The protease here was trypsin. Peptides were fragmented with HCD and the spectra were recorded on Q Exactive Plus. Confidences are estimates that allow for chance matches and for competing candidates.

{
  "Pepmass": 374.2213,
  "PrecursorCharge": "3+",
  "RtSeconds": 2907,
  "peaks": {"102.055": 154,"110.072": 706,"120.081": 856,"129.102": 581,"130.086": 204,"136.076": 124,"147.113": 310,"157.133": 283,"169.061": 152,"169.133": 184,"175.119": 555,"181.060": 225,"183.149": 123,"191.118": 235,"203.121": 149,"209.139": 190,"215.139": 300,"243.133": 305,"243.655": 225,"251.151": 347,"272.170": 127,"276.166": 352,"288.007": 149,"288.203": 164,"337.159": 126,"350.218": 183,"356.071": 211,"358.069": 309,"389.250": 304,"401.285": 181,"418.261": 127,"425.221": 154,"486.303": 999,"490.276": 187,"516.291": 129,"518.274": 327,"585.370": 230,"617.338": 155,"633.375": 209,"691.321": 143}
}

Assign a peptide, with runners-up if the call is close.
EGVLHVPITR - confident, 99%

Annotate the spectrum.
102.055 (a1), 110.072 (imm(H)), 169.061 (b2-H2O), 175.119 (y1), 243.655 (y4++), 276.166 (y2), 350.218 (VLH internal), 389.250 (y3), 418.261 (y7++), 486.303 (y4), 518.274 (b5-H2O), 585.370 (y5), 617.338 (b6-H2O)

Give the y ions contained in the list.
y1, y2, y3, y4, y5 and y7.

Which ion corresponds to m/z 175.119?
That peak, m/z 175.119, is y1: the last residue (R), charge 1+.